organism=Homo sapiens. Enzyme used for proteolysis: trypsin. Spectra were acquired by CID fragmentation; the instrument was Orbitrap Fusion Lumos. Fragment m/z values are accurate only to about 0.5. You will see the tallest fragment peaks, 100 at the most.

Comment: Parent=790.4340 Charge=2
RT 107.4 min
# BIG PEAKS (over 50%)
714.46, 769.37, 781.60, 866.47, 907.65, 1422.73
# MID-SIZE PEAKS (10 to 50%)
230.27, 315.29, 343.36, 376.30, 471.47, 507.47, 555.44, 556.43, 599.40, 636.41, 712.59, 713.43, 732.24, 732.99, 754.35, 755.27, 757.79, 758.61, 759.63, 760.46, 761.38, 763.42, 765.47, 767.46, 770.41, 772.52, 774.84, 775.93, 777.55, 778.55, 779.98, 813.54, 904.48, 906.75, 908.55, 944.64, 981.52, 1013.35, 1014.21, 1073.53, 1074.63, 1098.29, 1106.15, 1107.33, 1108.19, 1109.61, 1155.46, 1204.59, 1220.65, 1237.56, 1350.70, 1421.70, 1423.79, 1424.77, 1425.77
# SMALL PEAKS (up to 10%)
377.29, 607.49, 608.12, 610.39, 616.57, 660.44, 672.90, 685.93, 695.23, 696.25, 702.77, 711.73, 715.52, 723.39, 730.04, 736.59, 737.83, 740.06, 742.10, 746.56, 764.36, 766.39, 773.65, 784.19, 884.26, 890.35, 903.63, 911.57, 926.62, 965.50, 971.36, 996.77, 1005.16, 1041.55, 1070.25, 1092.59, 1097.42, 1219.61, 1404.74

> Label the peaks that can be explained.
mz,ion
781.60,precursor-H2O 2+
714.46,b(4)
866.47,y(5)
1073.53,b(7)
767.46,y(4)
1237.56,y(8)
555.44,y(7) 2+
507.47,y(2)
1109.61,y(7)
1204.59,b(8)
376.30,y(1)
813.54,b(5)
981.52,y(6)
944.64,b(6)
343.36,b(1)
471.47,b(2)
636.41,y(3)
315.29,a(1)
1074.63,b(7) isotope
599.40,b(3)
1220.65,y(8)-NH3
715.52,b(4) isotope
1092.59,y(7)-NH3
1219.61,y(8)-H2O
926.62,b(6)-H2O
377.29,y(1) isotope

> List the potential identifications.
[+229.1629]-LQQDVMEMK[+229.1629]
Est. probability: 0.99

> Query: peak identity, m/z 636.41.
The m/z 636.41 peak is y(3), meaning the last 3 residues (EMK), charge 1+.

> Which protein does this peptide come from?
Kinesin-like protein KIF21A (KIF21A, Q7Z4S6), residues 759 to 767.